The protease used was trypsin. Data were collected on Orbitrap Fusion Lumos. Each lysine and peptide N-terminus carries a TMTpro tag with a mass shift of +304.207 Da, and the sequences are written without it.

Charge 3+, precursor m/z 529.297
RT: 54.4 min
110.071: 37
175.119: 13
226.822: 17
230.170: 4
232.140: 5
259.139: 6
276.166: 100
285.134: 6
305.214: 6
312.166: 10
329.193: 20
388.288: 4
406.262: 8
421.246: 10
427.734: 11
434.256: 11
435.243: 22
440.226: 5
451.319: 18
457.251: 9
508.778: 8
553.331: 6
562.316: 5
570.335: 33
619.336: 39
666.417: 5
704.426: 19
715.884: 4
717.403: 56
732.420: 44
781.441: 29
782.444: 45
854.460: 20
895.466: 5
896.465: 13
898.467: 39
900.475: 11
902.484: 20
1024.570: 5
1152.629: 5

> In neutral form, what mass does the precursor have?
It comes to 1584.869 Da, via (m/z − 1.00728) × 3.

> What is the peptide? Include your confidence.
  EQGLHFIQPGR (confidence 0.99)

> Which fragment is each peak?
imm H at 110.071; y1 at 175.119; y2 at 232.140; HF internal at 285.134; tag ion at 305.214; y3-17 at 312.166; y3 at 329.193; a1 at 406.262; y7^2 at 427.734; b1 at 434.256; b5^2 at 435.243; y4-17 at 440.226; y4 at 457.251; b6^2 at 508.778; b2 at 562.316; y5 at 570.335; b3 at 619.336; a4 at 704.426; y6 at 717.403; b4 at 732.420; y7 at 854.460; y9 at 1024.570; y10 at 1152.629

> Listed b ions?
b1, b2, b3, b4, b5 and b6.

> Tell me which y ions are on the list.
y1, y2, y3, y4, y5, y6, y7, y9 and y10.

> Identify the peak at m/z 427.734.
m/z 427.734 is due to y7^2, that is, the last 7 residues (HFIQPGR), charge 2+.